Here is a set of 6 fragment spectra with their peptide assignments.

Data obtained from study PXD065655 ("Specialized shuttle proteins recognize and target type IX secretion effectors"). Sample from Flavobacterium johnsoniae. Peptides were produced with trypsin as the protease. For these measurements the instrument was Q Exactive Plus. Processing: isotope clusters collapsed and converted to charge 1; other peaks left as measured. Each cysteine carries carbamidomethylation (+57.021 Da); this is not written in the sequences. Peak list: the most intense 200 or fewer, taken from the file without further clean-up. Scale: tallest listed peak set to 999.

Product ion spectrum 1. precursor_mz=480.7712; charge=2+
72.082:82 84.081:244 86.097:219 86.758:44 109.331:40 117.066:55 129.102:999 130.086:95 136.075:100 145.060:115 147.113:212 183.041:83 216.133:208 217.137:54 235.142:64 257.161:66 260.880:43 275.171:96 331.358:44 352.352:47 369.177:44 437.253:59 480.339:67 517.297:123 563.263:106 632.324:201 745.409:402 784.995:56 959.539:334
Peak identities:
147.113 y1+
275.171 y2+
517.297 y4+
632.324 y5+
745.409 y6+
437.253 y7++
216.133 b2+
129.102 y1-H2O+
130.086 y1-NH3+
257.161 y2-H2O+
84.081 imm(K-NH3)
86.097 imm(L/I)
217.137 b2+ M+1
Candidates, best first: {"SKIDLEQK": "99%"}

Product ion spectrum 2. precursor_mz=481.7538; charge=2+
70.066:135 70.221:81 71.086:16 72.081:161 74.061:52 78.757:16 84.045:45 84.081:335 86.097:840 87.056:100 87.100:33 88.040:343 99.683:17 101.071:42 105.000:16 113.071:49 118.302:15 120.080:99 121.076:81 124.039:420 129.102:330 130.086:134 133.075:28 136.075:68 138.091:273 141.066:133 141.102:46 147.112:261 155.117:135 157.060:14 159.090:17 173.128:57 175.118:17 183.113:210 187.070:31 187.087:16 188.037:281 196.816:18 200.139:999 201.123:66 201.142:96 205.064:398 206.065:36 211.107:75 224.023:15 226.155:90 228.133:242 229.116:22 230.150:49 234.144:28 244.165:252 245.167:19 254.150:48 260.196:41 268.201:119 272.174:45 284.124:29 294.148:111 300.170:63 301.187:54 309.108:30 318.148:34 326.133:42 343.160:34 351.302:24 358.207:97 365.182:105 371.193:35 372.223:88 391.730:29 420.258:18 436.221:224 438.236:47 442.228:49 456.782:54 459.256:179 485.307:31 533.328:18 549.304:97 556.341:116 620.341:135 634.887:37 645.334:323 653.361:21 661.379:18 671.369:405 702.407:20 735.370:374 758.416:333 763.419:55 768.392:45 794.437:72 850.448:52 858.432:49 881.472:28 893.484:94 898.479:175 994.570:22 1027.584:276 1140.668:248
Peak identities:
147.112 y1+
294.148 y2+
365.182 y3+
436.221 y4+
549.304 y5+
620.341 y6+
735.370 y7+
228.133 b2+
343.160 b3+
129.102 y1-H2O+
130.086 y1-NH3+
230.150 y2-CH4SO+
301.187 y3-CH4SO+
372.223 y4-CH4SO+
485.307 y5-CH4SO+
556.341 y6-CH4SO+
671.369 y7-CH4SO+
211.107 b2-NH3+
326.133 b3-NH3+
87.056 a1+
200.139 a2+
371.193 internal DALA
84.081 imm(K-NH3)
86.097 imm(L/I)
88.040 imm(D)
87.100 imm(L/I) M+1
201.142 a2+ M+1
Candidates, best first: {"NLDALAAM[Oxidation]K": "99%"}

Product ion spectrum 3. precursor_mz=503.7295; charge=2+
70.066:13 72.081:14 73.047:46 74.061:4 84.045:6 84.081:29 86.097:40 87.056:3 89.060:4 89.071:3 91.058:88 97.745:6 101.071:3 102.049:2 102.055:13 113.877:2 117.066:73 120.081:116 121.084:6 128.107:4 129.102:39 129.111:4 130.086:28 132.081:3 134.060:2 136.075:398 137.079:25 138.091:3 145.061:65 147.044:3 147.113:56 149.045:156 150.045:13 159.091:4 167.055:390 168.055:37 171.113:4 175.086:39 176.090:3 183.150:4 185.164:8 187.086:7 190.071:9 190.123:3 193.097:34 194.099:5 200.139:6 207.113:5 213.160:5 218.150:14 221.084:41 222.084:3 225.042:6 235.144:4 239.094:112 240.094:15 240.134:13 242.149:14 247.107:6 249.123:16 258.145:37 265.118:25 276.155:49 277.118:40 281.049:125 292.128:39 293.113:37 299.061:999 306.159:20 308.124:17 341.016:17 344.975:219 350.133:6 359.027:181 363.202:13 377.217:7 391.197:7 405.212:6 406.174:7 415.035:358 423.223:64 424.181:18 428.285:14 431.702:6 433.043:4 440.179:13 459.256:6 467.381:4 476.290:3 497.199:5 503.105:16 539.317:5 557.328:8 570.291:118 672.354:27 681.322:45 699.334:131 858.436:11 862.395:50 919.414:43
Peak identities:
147.113 y1+
276.155 y2+
423.223 y3+
570.291 y4+
699.334 y5+
862.395 y6+
431.702 y6++
919.414 y7+
145.061 b2+
308.124 b3+
129.102 y1-H2O+
130.086 y1-NH3+
258.145 y2-H2O+
405.212 y3-H2O+
681.322 y5-H2O+
117.066 a2+
350.133 internal GYE
440.179 internal YEF
497.199 internal GYEF
84.045 imm(E-H2O)
84.081 imm(K-NH3)
102.055 imm(E)
120.081 imm(F)
136.075 imm(Y)
121.084 imm(F) M+1
137.079 imm(Y) M+1
Candidates, best first: {"SGYEFFEK": "99%"}

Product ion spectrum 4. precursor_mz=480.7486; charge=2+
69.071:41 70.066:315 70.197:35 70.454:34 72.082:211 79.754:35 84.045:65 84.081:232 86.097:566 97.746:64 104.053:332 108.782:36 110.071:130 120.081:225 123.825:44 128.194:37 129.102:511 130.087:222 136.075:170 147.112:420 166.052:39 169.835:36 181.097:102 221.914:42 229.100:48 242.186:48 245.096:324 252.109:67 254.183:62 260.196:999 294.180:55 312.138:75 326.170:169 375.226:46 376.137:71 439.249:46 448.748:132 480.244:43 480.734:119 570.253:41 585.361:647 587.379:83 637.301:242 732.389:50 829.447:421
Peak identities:
147.112 y1+
260.196 y2+
375.226 y3+
585.361 y5+
732.389 y6+
829.447 y7+
229.100 b2+
376.137 b3+
129.102 y1-H2O+
130.087 y1-NH3+
242.186 y2-H2O+
312.138 b3-CH4SO+
637.301 b6-CH4SO+
448.748 precursor-CH4SO++
245.096 internal PM[Oxidation]
326.170 internal PID
70.066 imm(P)
84.081 imm(K-NH3)
86.097 imm(L/I)
104.053 imm(M)
Candidates, best first: {"MPM[Oxidation]PIDLK": "99%"}

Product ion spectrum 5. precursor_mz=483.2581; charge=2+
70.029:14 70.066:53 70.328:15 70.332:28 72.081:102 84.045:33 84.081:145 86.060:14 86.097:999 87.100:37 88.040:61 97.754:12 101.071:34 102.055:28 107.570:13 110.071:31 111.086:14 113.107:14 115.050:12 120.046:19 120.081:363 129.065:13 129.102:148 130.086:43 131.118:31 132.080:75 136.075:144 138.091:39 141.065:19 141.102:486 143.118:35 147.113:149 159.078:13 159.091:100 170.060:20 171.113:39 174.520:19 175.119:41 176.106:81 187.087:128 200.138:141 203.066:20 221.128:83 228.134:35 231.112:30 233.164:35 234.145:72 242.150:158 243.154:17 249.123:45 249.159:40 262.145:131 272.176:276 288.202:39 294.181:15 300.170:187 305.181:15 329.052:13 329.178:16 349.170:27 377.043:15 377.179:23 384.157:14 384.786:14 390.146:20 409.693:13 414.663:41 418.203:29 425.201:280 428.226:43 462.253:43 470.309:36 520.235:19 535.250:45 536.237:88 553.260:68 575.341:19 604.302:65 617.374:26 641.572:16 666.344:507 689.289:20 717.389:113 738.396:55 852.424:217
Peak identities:
147.113 y1+
425.201 y3+
553.260 y4+
666.344 y5+
852.424 y6+
300.170 b2+
129.102 y1-H2O+
130.086 y1-NH3+
535.250 y4-H2O+
536.237 y4-NH3+
418.203 y6-NH3++
272.176 a2+
242.150 internal LQ
428.226 internal WLQ
520.235 internal LQYD
84.045 imm(Q-NH3)
84.081 imm(K-NH3)
86.097 imm(L/I)
88.040 imm(D)
101.071 imm(Q)
136.075 imm(Y)
159.091 imm(W)
87.100 imm(L/I) M+1
243.154 internal LQ M+1
Candidates, best first: {"LWLQYDK": "99%"}

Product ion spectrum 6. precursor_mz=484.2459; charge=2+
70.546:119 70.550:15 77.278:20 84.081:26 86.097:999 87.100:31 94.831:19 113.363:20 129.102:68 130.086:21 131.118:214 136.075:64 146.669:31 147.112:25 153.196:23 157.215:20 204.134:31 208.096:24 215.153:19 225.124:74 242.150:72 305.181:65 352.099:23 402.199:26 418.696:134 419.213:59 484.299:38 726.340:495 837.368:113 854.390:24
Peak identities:
147.112 y1+
204.134 y2+
305.181 y3+
726.340 y7+
854.390 y8+
242.150 b2+
129.102 y1-H2O+
130.086 y1-NH3+
402.199 y4-NH3+
837.368 y8-NH3+
418.696 y8-H2O++
225.124 b2-NH3+
84.081 imm(K-NH3)
86.097 imm(L/I)
136.075 imm(Y)
87.100 imm(L/I) M+1
Candidates, best first: {"IQGSYNTGK": "99%"}